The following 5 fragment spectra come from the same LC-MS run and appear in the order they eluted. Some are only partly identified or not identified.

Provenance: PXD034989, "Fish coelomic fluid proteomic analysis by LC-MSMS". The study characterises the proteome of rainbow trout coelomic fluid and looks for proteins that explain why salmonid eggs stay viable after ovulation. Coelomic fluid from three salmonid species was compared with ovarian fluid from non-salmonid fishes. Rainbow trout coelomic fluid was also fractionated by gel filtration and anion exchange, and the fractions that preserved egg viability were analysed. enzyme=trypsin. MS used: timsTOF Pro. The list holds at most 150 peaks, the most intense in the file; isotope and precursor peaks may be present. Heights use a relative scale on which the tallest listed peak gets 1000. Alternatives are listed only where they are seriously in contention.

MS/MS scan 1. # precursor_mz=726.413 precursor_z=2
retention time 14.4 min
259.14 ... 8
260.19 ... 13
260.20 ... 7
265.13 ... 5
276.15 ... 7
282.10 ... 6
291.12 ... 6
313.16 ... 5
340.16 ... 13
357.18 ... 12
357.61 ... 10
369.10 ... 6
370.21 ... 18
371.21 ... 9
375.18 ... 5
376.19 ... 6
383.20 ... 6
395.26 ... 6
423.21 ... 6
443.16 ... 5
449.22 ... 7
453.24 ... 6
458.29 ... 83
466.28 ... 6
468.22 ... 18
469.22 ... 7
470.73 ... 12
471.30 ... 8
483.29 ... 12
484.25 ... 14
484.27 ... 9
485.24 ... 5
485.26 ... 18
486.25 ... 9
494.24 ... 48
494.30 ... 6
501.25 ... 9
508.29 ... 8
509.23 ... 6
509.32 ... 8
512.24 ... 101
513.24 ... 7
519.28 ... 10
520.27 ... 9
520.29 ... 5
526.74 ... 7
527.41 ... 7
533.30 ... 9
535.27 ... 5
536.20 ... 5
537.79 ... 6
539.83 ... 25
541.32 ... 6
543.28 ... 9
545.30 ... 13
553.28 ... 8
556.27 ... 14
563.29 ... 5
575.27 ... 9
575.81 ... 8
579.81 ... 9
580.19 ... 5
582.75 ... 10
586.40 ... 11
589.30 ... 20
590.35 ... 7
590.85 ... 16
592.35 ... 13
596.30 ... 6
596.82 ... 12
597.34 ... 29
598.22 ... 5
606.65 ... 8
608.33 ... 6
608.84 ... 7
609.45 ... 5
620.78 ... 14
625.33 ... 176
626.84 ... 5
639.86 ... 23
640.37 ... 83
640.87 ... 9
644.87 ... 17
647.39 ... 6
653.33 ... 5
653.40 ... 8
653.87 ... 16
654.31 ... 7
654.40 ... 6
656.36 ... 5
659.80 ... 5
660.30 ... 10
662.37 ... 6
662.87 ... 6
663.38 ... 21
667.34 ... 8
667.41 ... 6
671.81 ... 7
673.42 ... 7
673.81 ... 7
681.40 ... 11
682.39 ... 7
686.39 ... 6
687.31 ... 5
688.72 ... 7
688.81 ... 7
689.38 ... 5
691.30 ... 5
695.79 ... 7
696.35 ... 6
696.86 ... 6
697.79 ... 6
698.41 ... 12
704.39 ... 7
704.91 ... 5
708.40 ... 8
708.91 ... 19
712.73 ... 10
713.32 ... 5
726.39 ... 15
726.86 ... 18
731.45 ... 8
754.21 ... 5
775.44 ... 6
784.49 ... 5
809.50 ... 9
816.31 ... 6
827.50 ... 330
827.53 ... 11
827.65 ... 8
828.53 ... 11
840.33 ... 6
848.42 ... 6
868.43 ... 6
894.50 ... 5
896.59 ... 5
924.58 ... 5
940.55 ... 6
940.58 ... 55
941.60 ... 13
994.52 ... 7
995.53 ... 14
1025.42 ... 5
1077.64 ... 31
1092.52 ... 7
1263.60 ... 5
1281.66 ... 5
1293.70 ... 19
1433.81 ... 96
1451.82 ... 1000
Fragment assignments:
y2	260.19
y4	458.29
y5	586.40
y6	673.42
y8	827.50
y9	940.58
y10	1077.64
y12 2+	640.37
b4	375.18
b5	512.24
b6	625.33
b10	994.52
b12 2+	596.82
y8-H2O	809.50
b4-H2O	357.18
b5-H2O	494.24
b9-H2O	848.42
b11-NH3 2+	537.79
a5	484.25
parent	1451.82
int(TTH)	340.16
int(PGSK)	370.21
int(PGSK) M+1	371.21
y12 2+ M+1	640.87
Proposed peptides:
- TATTHLPGSKPTLK, very strong, 99%
Chemical formula: C64H110N18O20
Explained intensity: 64%
Stretches of unproven order: T1-A2, P7-G8, P11-T12, L13-K14

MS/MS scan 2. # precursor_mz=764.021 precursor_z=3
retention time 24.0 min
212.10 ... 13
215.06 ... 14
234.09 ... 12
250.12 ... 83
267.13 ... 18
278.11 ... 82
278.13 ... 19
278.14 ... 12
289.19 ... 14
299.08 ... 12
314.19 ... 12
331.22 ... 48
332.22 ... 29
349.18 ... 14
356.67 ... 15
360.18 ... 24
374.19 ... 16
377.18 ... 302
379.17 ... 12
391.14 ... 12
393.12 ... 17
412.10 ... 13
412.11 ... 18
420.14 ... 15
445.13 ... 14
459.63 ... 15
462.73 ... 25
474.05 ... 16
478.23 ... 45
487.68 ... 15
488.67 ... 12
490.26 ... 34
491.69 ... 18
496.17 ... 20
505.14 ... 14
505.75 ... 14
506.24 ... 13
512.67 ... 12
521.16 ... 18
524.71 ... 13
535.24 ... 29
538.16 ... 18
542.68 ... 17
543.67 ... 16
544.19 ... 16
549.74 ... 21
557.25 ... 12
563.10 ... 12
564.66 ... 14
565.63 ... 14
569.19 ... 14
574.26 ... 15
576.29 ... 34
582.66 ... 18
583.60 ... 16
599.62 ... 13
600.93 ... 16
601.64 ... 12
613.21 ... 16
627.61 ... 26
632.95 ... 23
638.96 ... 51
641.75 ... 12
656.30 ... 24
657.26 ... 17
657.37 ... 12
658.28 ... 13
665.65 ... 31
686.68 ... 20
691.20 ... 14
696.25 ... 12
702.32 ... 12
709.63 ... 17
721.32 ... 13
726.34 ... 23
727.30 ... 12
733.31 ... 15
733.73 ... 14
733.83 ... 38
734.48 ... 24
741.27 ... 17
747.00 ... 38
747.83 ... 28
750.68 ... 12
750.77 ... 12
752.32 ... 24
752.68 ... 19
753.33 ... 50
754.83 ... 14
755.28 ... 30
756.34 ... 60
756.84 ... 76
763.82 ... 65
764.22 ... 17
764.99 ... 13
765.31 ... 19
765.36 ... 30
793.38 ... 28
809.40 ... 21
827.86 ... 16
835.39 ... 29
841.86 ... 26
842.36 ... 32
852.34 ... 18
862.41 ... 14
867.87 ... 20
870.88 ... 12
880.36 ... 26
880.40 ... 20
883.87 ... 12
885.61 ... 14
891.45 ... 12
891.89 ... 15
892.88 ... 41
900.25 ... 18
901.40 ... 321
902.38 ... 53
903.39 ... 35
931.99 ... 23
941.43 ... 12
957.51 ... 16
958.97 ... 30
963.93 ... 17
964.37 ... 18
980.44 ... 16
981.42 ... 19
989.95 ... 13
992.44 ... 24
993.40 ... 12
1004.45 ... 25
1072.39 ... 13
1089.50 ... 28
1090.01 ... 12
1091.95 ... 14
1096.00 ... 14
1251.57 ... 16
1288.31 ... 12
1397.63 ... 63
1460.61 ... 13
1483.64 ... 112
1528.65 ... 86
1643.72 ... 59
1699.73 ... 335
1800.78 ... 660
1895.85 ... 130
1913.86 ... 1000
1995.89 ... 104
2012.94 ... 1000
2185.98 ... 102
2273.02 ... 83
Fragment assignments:
y2	331.22
y5 2+	356.67
y6	809.40
y8 2+	505.75
y9 2+	574.26
y11	1397.63
y12 2+	756.34
y14	1699.73
y15	1800.78
y16	1913.86
y17	2012.94
b2	278.11
b3	377.18
b4	490.26
b9	980.44
y2-NH3	314.19
y12-NH3 2+	747.83
y14-NH3 2+	841.86
y15-H2O 2+	891.89
y16-H2O	1895.85
y17-NH3	1995.89
a2	250.12
a3	349.18
int(NP)	212.10
y12 2+ M+1	756.84
y14-NH3 2+ M+1	842.36
Proposed peptides:
- NYVLTGMNSYHSNPHEDRR, very strong, 99%
Chemical formula: C96H144N32O32S
Explained intensity: 58%
Stretches of unproven order: N1-Y2, G6-M7, S12-N13, H15-D17

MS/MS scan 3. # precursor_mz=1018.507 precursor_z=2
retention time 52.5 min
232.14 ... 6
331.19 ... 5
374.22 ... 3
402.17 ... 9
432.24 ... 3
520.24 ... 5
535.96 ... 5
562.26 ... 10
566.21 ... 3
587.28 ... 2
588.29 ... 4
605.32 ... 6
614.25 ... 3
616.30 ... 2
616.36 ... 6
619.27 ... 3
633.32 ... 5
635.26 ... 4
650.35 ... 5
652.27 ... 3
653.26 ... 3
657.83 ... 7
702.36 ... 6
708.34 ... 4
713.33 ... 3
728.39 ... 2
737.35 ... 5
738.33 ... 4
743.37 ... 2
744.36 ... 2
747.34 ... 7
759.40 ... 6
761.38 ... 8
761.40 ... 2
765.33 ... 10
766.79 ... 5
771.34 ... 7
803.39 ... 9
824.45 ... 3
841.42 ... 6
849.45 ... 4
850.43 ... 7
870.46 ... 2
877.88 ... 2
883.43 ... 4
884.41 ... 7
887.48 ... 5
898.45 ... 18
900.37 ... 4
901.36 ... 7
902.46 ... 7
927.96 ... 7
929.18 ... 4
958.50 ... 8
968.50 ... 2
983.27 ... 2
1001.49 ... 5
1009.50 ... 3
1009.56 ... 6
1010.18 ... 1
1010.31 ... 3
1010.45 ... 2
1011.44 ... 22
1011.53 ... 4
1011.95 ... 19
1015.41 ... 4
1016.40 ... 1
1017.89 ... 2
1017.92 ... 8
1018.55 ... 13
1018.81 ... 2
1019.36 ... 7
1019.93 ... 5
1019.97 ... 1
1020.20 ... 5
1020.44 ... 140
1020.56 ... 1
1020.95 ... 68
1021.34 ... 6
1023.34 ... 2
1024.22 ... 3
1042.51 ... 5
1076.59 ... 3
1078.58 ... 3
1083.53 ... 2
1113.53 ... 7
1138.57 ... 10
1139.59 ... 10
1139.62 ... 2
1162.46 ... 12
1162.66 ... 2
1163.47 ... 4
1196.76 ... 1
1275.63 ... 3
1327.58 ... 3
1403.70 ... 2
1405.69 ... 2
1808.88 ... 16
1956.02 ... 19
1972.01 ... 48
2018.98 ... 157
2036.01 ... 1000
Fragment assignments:
y4	432.24
y7	841.42
y10	1138.57
y11	1275.63
y12	1403.70
y12 2+	702.36
y15	1808.88
b4	520.24
b5	633.32
b6	761.38
b7	898.45
y5-NH3	562.26
b5-NH3	616.30
b6-H2O	743.37
b6-NH3	744.36
parent-H2O 2+	1009.50
parent	2036.01
Proposed peptides:
- QVEYLQHPSLYVM[Oxidation]TPSK, weak, 60%

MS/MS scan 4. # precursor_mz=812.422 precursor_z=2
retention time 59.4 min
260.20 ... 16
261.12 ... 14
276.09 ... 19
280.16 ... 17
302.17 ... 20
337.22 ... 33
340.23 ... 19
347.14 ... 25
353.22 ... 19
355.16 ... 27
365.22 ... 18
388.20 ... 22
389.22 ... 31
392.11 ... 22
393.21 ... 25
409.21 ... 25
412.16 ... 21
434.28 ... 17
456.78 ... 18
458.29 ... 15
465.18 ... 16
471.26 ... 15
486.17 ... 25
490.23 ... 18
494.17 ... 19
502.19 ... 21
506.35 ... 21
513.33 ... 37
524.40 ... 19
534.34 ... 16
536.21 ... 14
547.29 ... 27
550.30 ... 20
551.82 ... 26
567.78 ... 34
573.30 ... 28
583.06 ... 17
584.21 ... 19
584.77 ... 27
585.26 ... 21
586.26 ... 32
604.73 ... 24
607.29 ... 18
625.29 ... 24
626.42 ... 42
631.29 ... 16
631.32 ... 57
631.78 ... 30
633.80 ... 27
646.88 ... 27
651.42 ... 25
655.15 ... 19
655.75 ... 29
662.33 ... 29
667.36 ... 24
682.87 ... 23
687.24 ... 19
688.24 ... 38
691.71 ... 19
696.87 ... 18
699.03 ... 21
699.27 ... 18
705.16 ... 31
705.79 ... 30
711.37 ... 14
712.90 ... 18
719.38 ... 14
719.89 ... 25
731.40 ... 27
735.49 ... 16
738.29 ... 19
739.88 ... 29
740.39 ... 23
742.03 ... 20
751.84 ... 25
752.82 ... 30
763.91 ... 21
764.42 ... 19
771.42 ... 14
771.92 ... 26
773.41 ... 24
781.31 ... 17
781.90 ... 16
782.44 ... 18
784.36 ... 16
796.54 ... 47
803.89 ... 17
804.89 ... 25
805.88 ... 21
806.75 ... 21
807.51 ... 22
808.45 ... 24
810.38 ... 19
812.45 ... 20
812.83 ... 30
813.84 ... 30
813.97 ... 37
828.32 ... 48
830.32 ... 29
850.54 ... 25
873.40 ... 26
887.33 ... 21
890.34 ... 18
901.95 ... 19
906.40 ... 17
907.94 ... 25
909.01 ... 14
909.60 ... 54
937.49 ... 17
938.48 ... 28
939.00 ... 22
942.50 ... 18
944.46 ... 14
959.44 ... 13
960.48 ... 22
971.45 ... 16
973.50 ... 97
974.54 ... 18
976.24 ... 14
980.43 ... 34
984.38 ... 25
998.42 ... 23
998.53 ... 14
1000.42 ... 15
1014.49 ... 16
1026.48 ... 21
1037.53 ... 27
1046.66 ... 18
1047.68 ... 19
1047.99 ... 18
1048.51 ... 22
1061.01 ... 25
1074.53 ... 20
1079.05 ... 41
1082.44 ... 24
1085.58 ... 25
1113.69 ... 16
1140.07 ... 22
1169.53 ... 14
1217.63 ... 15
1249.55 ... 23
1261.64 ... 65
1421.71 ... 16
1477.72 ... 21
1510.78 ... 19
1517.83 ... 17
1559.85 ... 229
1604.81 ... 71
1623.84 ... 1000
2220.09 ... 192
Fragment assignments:
y2	260.20
y5	513.33
y6	626.42
y8	796.54
y9	909.60
y10	1046.66
y13 2+	719.38
b7	828.32
b9	998.42
b11 2+	584.77
b14	1477.72
b9-H2O	980.43
parent	1623.84
Proposed peptides:
- GEM[Oxidation]DEHLGILGPVIK, strong, 90%
Chemical formula: C71H118N18O23S
Explained intensity: 28%
Stretches of unproven order: G1-E2, M3-E5, G8-I9, P12-V13

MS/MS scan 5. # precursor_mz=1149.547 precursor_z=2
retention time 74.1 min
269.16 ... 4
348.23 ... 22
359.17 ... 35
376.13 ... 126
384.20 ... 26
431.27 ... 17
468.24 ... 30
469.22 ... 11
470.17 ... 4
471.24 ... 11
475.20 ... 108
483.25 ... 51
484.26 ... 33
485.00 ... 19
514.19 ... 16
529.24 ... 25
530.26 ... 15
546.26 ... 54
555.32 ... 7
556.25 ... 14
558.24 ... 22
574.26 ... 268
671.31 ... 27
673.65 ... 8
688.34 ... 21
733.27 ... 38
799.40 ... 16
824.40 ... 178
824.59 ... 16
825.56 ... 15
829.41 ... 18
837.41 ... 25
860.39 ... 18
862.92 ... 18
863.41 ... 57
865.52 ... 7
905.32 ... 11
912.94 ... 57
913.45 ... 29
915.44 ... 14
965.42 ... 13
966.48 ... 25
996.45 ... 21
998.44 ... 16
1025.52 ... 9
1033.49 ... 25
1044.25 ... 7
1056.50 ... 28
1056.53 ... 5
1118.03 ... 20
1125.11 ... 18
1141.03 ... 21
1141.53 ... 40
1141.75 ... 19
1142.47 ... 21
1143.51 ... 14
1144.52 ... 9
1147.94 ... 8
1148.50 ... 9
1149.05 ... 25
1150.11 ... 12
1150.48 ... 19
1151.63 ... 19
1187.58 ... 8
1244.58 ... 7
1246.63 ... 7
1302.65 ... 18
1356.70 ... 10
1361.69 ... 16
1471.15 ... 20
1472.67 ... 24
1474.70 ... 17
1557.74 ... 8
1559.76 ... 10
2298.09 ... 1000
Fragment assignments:
y4	468.24
y7	824.40
y9	996.45
y10	1143.51
y16 2+	862.92
b3	376.13
b4	475.20
b5	574.26
b6	671.31
b10	1056.50
b12	1302.65
b14	1474.70
y19-NH3 2+	1033.49
b5-H2O	556.25
parent-NH3 2+	1141.03
parent	2298.09
int(C[Carbamidomethyl]VV)	359.17
int(PASNL)	483.25
int(PASNL) M+1	484.26
parent-NH3 2+ M+1	1141.53
Proposed peptides:
- SQC[Carbamidomethyl]VVPASNLVFGDPC[Carbamidomethyl]VGTYK, strong, 90%
Chemical formula: C100H156N26O32S2
Explained intensity: 68%
Stretches of unproven order: S1-C3, A7-L10, G13-D14, P15-V17, G18-K21